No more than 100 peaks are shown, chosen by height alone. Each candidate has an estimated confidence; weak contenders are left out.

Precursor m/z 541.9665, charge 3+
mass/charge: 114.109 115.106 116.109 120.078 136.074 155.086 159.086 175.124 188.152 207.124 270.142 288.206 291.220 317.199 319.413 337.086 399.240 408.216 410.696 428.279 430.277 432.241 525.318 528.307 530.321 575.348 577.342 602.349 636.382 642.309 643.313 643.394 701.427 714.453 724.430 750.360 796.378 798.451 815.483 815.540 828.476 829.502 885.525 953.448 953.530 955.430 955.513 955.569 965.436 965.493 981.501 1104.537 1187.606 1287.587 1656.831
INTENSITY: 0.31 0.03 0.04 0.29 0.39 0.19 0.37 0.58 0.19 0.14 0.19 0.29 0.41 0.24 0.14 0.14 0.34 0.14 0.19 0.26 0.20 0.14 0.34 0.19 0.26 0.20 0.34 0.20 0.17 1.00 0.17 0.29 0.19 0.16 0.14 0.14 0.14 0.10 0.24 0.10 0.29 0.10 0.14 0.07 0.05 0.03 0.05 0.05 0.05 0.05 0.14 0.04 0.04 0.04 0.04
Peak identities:
m/z 175.124: y1 +R
m/z 288.206: y2 +L
m/z 530.321: y4 +LE
m/z 643.394: y5 +L
m/z 714.453: y6 +A
m/z 828.476: y7 +N
m/z 885.525: y8 +G
m/z 399.240: b3 +LRE
m/z 642.309: b5 +EN
m/z 796.378: b7 +PG
m/z 981.501: b9 +NA
m/z 643.313: b5 13C
Rank 1: LREENPGNALLELR
Conf.: 99%
Competing matches: -
Mods: none
Intensity explained: 35%
Backbone bonds with an ion: 9 of 13
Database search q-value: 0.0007
Protein: D-glycerate 3-kinase, chloroplast (COLO4_02957, A0A1R3KZU1)
Organism: Corchorus olitorius
Observed mass: 1622.878 Da
Order not fixed by the main ion series: L1-E3, E4-N5, L11-E12

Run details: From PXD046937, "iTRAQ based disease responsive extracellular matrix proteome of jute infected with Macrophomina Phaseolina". Source organism: Corchorus olitorius. The sample: run type: fraction series; material: seedling extracellular matrix; extract: CaCl2-extracted cell wall proteins; itraq mix: uninfected control (114), Macrophomina phaseolina infected 24 h (115), 48 h (116), 96 h (117); fraction: SCX fraction 8. enzyme=trypsin. Instrument of acquisition: TripleTOF 6600.